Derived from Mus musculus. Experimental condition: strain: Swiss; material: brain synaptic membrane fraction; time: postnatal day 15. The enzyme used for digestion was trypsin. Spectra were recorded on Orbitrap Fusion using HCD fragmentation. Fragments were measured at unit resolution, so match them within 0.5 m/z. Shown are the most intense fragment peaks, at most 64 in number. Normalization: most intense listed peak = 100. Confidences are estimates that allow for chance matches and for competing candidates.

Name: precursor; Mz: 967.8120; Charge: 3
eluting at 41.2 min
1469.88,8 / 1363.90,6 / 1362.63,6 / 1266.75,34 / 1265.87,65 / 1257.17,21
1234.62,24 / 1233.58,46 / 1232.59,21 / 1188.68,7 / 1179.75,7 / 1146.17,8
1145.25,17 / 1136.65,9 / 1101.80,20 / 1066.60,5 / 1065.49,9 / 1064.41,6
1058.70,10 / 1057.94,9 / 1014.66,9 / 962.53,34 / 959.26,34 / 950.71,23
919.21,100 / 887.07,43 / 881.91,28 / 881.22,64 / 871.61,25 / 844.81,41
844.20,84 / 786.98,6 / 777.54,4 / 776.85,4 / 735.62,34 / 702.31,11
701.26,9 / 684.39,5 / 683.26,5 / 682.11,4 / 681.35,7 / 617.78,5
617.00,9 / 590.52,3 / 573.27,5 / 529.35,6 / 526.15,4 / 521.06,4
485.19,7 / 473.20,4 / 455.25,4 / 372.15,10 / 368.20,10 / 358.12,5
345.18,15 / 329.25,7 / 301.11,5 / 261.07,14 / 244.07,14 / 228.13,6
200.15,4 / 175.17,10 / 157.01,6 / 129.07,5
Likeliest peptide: AGDQPGSSSSQASPGLLSFSAPSGSRPGRR
Est. probability: 0.99
Mods: none; Elemental formula: C119H193N41O44; Precursor mass error: +0.6 ppm; Source protein: WD repeat-containing protein 81 (Wdr81, Q5ND34); Position in protein: 670-699; Observed mass: 2900.414 Da; Stretches of unproven order: A1-G2, P5-G6, A12-S13, P14-L17, S18-S20, A21-R29
Assigned peaks:
1469.88,8 n/a / 1363.90,6 n/a / 1362.63,6 n/a / 1266.75,34 n/a / 1265.87,65 y26 2+ / 1257.17,21 n/a
1234.62,24 n/a / 1233.58,46 n/a / 1232.59,21 n/a / 1188.68,7 y24 2+ / 1179.75,7 y24-H2O 2+ / 1146.17,8 n/a
1145.25,17 y23 2+ / 1136.65,9 n/a / 1101.80,20 y22 2+ / 1066.60,5 n/a / 1065.49,9 n/a / 1064.41,6 n/a
1058.70,10 n/a / 1057.94,9 y21 2+ / 1014.66,9 y20 2+ / 962.53,34 n/a / 959.26,34 n/a / 950.71,23 y19 2+
919.21,100 n/a / 887.07,43 y27 3+ / 881.91,28 n/a / 881.22,64 n/a / 871.61,25 y17 2+ / 844.81,41 n/a
844.20,84 y26 3+ / 786.98,6 n/a / 777.54,4 n/a / 776.85,4 n/a / 735.62,34 n/a / 702.31,11 n/a
701.26,9 n/a / 684.39,5 n/a / 683.26,5 b8-NH3 / 682.11,4 n/a / 681.35,7 y13 2+ / 617.78,5 n/a
617.00,9 n/a / 590.52,3 n/a / 573.27,5 n/a / 529.35,6 n/a / 526.15,4 b6 / 521.06,4 y10 2+
485.19,7 n/a / 473.20,4 n/a / 455.25,4 n/a / 372.15,10 b4 / 368.20,10 n/a / 358.12,5 n/a
345.18,15 n/a / 329.25,7 n/a / 301.11,5 n/a / 261.07,14 n/a / 244.07,14 b3 / 228.13,6 n/a
200.15,4 n/a / 175.17,10 y1 / 157.01,6 n/a / 129.07,5 b2